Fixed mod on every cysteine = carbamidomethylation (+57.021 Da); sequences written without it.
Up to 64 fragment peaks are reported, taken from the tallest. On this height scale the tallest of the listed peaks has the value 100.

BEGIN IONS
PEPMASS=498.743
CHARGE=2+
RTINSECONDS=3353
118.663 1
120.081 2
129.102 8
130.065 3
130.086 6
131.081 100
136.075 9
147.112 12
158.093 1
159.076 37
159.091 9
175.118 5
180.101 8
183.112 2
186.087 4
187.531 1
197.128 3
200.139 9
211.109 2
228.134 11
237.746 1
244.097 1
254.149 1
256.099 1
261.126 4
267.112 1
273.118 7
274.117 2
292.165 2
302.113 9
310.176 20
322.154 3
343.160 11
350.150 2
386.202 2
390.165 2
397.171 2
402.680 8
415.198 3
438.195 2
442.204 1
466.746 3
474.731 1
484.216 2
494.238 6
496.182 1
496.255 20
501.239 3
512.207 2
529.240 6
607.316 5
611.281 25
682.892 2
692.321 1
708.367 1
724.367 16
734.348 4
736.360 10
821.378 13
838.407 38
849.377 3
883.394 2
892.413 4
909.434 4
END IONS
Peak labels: 147.112 y1, 310.176 y2, 496.255 y3, 611.281 y4, 724.367 y5, 838.407 y6, 159.076 b2, 273.118 b3, 386.202 b4, 129.102 y1-18, 130.086 y1-17, 292.165 y2-18, 821.378 y6-17, 892.413 y7-17, 131.081 a2, 158.093 int(AN-28), 186.087 int(AN), 200.139 int(NL-28), 228.134 int(NL), 274.117 int(DW-28), 302.113 int(DW), 322.154 int(WY-28), 343.160 int(NLD), 350.150 int(WY), 415.198 int(LDW), 529.240 int(NLDW), 136.075 immonium Y, 159.091 immonium W
Call: SANLDWYK
Estimated confidence: firm, 99%
Also possible: n/a
Molecular formula: C46H65N11O14 | Calculated monoisotopic mass: 995.4712 Da | Share of listed intensity explained: 79% | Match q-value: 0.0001 | Residues whose order the peaks leave open: S1-A2

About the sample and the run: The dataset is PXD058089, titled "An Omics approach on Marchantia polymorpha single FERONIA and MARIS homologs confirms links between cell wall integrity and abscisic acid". The origin of the sample is Marchantia polymorpha. Experimental condition: run type: fraction series; material: thallus with rhizoids; pooled conditions: Tak-1, Tak-2, Mpfer-1, Mpmri-1; extract: strong cation exchange fractionation; fraction: SCX fraction 7. Enzyme used for proteolysis: trypsin. Instrument = Q Exactive Plus; fragmentation = HCD.